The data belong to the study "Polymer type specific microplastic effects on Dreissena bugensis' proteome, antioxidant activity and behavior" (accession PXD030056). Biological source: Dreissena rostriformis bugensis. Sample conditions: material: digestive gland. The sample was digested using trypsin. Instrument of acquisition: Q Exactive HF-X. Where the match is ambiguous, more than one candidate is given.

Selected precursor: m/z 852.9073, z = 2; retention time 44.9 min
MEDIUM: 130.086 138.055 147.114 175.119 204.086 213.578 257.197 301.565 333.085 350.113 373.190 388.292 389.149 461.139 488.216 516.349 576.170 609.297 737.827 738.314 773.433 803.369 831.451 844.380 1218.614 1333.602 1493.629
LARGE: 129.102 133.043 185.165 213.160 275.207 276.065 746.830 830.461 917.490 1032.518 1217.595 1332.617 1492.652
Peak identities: y1 = 147.114 | y2 = 275.207 | y3 = 388.292 | y4 = 516.349 | y6 = 773.433 | y7 = 830.461 | y8 = 917.490 | y9 = 1032.518 | y11 = 1217.595 | y11^2 = 609.297 | y12 = 1332.617 | y13 = 1492.652 | y13^2 = 746.830 | y14^2 = 803.369 | b2 = 213.160 | b3 = 373.190 | b4 = 488.216 | y1-H2O = 129.102 | y1-NH3 = 130.086 | y2-H2O = 257.197 | y13-H2O^2 = 737.827 | y13-NH3^2 = 738.314 | a2 = 185.165 | prec-NH3^2 = 844.380 | int(C(cam)N(deam)) = 276.065 | int(C(cam)N(deam)G) = 333.085 | int(LC(cam)N(deam)) = 389.149 | immonium C(cam) = 133.043
Ranked matches:
1) VLC(cam)N(deam)GQDSGPC(cam)QLKK (99%)
Modified residues: carbamidomethylation on C3, deamidation on N4 and carbamidomethylation on C11
Monoisotopic mass: 1703.7971 Da
Error: +1.7 ppm
Share of listed intensity explained: 80%
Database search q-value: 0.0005